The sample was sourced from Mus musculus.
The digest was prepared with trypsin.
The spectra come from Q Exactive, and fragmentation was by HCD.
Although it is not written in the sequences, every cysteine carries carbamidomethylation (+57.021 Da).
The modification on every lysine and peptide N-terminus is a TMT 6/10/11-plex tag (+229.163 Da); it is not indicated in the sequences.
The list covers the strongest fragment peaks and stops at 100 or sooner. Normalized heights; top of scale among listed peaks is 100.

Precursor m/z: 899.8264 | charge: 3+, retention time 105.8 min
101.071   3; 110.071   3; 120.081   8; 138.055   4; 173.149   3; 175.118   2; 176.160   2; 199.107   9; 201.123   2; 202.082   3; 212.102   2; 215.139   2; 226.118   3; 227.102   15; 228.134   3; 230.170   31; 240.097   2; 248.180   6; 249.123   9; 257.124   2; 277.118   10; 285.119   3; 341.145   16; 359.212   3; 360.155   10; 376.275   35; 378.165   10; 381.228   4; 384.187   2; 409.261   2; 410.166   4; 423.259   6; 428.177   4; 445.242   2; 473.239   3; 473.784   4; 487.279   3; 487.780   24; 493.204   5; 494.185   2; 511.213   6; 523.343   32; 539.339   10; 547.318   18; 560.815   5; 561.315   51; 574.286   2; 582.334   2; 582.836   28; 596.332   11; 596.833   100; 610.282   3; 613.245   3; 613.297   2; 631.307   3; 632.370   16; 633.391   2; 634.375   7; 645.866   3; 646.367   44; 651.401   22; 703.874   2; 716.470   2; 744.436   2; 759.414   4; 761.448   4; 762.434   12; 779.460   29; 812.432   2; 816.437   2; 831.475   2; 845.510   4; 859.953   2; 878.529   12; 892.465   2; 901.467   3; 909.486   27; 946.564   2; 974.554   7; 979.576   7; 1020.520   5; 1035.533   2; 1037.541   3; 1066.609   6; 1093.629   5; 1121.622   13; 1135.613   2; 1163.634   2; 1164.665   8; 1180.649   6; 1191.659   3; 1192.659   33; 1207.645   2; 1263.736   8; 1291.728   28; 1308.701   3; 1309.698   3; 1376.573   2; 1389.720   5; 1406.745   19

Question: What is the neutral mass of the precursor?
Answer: From (m/z − 1.00728) × 3 we get 2696.457 Da.

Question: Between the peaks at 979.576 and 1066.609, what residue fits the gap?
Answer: Gap 87.033: serine (S), residue mass 87.032.

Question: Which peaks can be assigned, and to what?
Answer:
y1	376.275
y2	523.343
y3	651.401
y4	779.460
y5	878.529
y6	979.576
y7	1066.609
y8	1180.649
y9	1309.698
y10	1406.745
y10++	703.874
b1	359.212
b2	716.470
b3	845.510
b3++	423.259
b4	974.554
b4++	487.780
b5	1121.622
b5++	561.315
b6	1192.659
b6++	596.833
b7	1291.728
b7++	646.367
b9++	759.414
b10++	816.437
b11++	859.953
y3-H2O	633.391
y3-NH3	634.375
y4-H2O	761.448
y4-NH3	762.434
y8-NH3	1163.634
y10-NH3	1389.720
b12-H2O++	901.467
a4	946.564
a5	1093.629
a6	1164.665
a7	1263.736
int. PE-CO	199.107
int. TV	201.123
int. NS	202.082
int. PE	227.102
int. VQ	228.134
int. EF-CO	249.123
int. QQ	257.124
int. EF	277.118
int. PEN	341.145
int. PENS	428.177
imm. Q	101.071
imm. F	120.081
intact tag	230.170

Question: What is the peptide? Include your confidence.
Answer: {"EKEEFAVPENSTVQQFK": 0.99}